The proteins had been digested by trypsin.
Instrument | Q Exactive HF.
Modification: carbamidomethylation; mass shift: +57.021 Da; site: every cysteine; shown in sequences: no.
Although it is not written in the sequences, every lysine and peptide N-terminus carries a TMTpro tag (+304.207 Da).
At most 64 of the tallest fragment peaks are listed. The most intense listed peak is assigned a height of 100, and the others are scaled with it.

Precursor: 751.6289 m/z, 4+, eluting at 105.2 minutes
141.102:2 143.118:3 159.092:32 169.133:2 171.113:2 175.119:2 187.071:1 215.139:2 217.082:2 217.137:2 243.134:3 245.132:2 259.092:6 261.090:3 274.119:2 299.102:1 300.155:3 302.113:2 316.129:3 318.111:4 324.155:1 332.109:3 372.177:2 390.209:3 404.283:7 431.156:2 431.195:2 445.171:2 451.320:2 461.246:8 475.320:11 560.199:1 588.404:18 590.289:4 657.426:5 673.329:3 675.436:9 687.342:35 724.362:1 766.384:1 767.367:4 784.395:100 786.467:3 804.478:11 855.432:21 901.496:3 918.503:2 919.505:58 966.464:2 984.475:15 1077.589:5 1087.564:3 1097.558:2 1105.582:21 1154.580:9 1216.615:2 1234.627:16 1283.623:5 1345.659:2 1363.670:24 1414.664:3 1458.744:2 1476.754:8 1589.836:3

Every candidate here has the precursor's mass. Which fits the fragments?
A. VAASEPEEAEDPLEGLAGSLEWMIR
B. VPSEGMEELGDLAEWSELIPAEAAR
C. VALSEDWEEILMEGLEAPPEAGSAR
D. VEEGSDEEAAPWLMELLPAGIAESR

(C)
Matches among the b and y ions: 3 for A, 2 for B, 23 for C and 2 for D.

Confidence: very strong, 99%
Fragment matches: y8 784.395, b6 919.505, y7 687.342, immonium W 159.092, b9 1363.670, y9 855.432, b7 1105.582, b3 588.404, b8 1234.627, y10 984.475, b5 804.478, b2 475.320, b4 675.436, y12 1154.580, b10 1476.754, y5 461.246, b1 404.283, internal-EE 259.092, y13 1283.623, a7 1077.589, b4-H2O 657.426, y6 590.289, y8-NH3 767.367, internal-MEG 318.111, internal-SED 332.109, internal-EI 243.134, internal-WE 316.129, internal-ME 261.090, b5-H2O 786.467, internal-GL-CO 143.118, y14 1414.664, b11 1589.836, internal-EGL 300.155, y4 390.209, b6-H2O 901.496, b7-H2O 1087.564, b8-H2O 1216.615, y11 1097.558, internal-LM-CO 217.137, y1 175.119, y10-H2O 966.464, internal-DW 302.113, internal-DW-CO 274.119, internal-WEE 445.171, b10-H2O 1458.744, internal-GL 171.113, internal-EEI 372.177, internal-LMEG 431.195, internal-EDW 431.156, internal-SE 217.082, internal-EI-CO 215.139, b9-H2O 1345.659, internal-LM 245.132, internal-EDWE 560.199, internal-EG 187.071, internal-PPE 324.155, y8-H2O 766.384